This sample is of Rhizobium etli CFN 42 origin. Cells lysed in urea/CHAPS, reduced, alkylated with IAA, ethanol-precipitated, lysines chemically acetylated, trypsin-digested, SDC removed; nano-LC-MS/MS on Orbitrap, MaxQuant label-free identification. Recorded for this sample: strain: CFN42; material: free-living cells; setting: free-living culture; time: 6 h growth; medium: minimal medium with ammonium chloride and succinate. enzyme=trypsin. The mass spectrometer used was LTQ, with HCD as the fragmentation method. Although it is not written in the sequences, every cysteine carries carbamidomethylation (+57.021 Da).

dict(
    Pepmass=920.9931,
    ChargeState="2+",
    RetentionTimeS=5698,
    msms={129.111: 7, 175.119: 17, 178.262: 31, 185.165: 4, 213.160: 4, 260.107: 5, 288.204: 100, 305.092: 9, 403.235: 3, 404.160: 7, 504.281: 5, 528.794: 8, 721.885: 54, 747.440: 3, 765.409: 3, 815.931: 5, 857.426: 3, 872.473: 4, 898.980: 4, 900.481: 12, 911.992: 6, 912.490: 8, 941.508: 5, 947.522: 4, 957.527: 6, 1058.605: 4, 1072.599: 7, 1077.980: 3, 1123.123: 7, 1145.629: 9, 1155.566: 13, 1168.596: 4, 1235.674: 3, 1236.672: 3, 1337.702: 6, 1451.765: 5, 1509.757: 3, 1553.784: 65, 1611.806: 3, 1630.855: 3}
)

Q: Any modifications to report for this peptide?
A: No, none to report.

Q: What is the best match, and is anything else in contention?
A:
- VLADGTVERPLGETDLR, probability 99%

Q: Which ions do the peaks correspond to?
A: 175.119 [y1] | 185.165 [a2] | 213.160 [b2] | 288.204 [y2] | 403.235 [y3] | 504.281 [y4] | 528.794 [y9^2] | 721.885 [y13^2] | 900.481 [y8] | 911.992 [p-H2O^2] | 912.490 [p-H2O^2+i] | 941.508 [b9] | 1168.596 [y10-NH3] | 1337.702 [b13] | 1553.784 [b15] | 1611.806 [y15-NH3]

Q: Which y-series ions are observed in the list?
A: y1, y2, y3, y4, y8, y9 and y13.

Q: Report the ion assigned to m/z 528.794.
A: m/z 528.794 corresponds to y9^2, i.e. the last 9 residues (RPLGETDLR), charge 2+.

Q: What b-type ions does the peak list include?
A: b2, b9, b13 and b15.

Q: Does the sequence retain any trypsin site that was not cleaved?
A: Zero.